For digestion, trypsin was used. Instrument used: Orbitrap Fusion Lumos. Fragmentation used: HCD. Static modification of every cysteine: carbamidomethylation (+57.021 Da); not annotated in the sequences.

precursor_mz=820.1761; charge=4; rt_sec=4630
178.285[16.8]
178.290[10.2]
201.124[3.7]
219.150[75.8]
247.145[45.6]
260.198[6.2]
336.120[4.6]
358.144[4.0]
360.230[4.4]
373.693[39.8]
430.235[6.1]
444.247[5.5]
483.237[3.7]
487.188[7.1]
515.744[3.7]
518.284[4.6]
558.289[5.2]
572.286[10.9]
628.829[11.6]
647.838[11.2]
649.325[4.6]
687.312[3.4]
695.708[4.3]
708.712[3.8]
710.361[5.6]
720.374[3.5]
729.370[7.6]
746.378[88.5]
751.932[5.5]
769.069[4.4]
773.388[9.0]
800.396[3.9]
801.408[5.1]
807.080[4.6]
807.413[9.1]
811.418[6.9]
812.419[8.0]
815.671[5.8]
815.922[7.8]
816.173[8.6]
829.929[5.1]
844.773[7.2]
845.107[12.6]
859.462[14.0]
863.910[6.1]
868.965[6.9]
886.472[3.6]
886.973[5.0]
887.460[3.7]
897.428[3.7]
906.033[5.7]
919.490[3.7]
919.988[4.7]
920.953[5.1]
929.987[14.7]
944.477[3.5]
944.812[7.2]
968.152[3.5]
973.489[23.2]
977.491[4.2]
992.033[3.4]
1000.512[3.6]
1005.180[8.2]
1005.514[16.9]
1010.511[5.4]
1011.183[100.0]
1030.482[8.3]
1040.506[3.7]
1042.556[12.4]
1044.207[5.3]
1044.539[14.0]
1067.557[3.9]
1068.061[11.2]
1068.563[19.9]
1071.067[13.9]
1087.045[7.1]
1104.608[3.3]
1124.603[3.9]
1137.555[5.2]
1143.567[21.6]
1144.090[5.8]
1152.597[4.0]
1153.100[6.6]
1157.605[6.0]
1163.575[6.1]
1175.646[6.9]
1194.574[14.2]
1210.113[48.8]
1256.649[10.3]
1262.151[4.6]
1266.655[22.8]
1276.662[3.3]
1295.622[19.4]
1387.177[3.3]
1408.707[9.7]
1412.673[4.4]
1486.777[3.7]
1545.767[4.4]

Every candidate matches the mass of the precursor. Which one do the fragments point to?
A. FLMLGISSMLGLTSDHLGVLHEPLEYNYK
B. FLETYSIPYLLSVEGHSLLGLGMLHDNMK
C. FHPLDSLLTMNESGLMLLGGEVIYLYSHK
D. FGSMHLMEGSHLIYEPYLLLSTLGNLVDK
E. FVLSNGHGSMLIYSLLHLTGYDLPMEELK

E (FVLSNGHGSMLIYSLLHLTGYDLPMEELK). Count the b and y ions that match: 3 for A, 2 for B, 2 for C, 5 for D and 41 for E.

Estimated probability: 99%
What each peak is: 201.124 = int(LS), 219.150 = a2, 247.145 = b2, 260.198 = y2, 336.120 = int(GYD), 358.144 = int(PME), 360.230 = b3, 373.693 = y6 2+, 430.235 = y7 2+, 487.188 = int(PMEE), 515.744 = b10 2+, 518.284 = y4, 572.286 = b11 2+, 628.829 = b12 2+, 649.325 = y5, 710.361 = b13 2+, 746.378 = y6, 773.388 = y13 2+, 801.408 = b15-H2O 2+, 807.080 = b22 3+, 807.413 = b22 3+ isotope, 815.671 = precursor-H2O 4+, 815.922 = precursor-NH3 4+, 816.173 = precursor-NH3 4+ isotope, 829.929 = y14 2+, 844.773 = b23 3+, 845.107 = b23 3+ isotope, 859.462 = y7, 886.472 = y15 2+, 886.973 = y15 2+ isotope, 887.460 = y23 3+, 929.987 = y16 2+, 944.477 = y25 3+, 944.812 = y25 3+ isotope, 973.489 = y26 3+, 992.033 = b18 2+, 1011.183 = y27 3+, 1030.482 = b10, 1042.556 = b19 2+, 1044.207 = y28 3+, 1044.539 = y28 3+ isotope, 1068.061 = y18 2+, 1068.563 = y18 2+ isotope, 1071.067 = b20 2+, 1124.603 = y19 2+, 1137.555 = y9, 1143.567 = b11, 1144.090 = b21-NH3 2+, 1152.597 = b21 2+, 1153.100 = b21 2+ isotope, 1194.574 = y10, 1210.113 = b22 2+, 1256.649 = b12, 1262.151 = y22 2+, 1266.655 = b23 2+, 1295.622 = y11, 1408.707 = y12, 1545.767 = y13